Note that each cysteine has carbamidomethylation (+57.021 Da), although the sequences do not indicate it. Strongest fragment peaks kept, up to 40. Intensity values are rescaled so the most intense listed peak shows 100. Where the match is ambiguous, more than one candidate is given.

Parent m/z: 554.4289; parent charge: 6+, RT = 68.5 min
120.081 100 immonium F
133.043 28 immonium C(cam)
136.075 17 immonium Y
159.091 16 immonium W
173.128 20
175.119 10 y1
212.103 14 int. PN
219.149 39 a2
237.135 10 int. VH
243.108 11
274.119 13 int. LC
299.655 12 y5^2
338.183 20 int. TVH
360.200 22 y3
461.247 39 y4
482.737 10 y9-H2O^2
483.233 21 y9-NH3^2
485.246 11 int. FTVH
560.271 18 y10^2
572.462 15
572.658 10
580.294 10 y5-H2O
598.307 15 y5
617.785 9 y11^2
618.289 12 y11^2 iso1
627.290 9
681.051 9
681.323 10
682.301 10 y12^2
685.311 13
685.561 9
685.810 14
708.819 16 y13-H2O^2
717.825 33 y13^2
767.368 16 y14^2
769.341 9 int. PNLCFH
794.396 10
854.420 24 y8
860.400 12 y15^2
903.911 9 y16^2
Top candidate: VFTVHPNLCFHYSWVAEDHQGAQHTANR
Confidence in the match: probable
Mods: only the fixed ones
Precursor error: -0.8 ppm
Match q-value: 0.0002
Taxon: Homo sapiens
Measured neutral mass: 3320.530 Da
Residues whose order the peaks leave open: V1-Y12, H19-Q20, G21-Q23, A26-N27

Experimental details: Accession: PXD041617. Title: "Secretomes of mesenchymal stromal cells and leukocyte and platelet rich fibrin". The sample under study is from Homo sapiens. Sample details: material: L-PRF conditioned medium; extract: conditioned medium, 3 kDa ultrafiltration. Protease: trypsin. Acquisition details: instrument LTQ Orbitrap Elite, fragmentation HCD.